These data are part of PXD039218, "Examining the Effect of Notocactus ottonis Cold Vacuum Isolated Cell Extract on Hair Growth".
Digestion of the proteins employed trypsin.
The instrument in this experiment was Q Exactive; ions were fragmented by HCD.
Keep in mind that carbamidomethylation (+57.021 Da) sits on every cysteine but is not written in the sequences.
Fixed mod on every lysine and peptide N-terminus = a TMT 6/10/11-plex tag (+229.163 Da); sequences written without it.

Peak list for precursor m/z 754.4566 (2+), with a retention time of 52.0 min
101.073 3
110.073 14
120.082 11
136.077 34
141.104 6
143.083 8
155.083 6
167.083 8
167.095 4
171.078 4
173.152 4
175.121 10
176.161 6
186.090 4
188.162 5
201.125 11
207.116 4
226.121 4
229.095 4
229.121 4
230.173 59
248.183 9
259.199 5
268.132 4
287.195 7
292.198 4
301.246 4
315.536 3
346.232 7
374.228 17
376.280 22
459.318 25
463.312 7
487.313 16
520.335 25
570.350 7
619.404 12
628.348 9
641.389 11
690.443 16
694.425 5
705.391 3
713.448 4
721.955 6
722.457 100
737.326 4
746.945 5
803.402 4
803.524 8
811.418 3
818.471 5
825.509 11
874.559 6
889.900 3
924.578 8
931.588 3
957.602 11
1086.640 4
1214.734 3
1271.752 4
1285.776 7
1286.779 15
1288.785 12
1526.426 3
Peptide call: GSIM[Oxidation]ALAVGSK
Estimated confidence: 99%
Not ruled out: none
Modifications: oxidation on M4
Molecular formula: C60[13C]8H120N14[15N]2O19S
Calculated mass: 1506.8845 Da
Precursor error: +9.3 ppm
Explained intensity: 59%
Backbone bonds with an ion: 10 of 10
Source protein: Collagen alpha-3(VI) chain (Col6a3, E9PWQ3)
Neutral mass: 1506.899 Da
Stretches of unproven order: none
Fragment ions: 230.17 [tag ion]; 259.20 [a1]; 287.20 [b1]; 346.23 [a2]; 374.23 [b2]; 376.28 [y1]; 459.32 [a3]; 463.31 [y2]; 487.31 [b3]; 520.34 [y3]; 570.35 [b4-CH4SO]; 619.40 [y4]; 641.39 [b5-CH4SO]; 690.44 [y5]; 705.39 [b5]; 722.46 [prec-CH4SO 2+]; 803.52 [y6]; 818.47 [b6]; 825.51 [b7-CH4SO]; 874.56 [y7]; 924.58 [b8-CH4SO]; 957.60 [y8-CH4SO]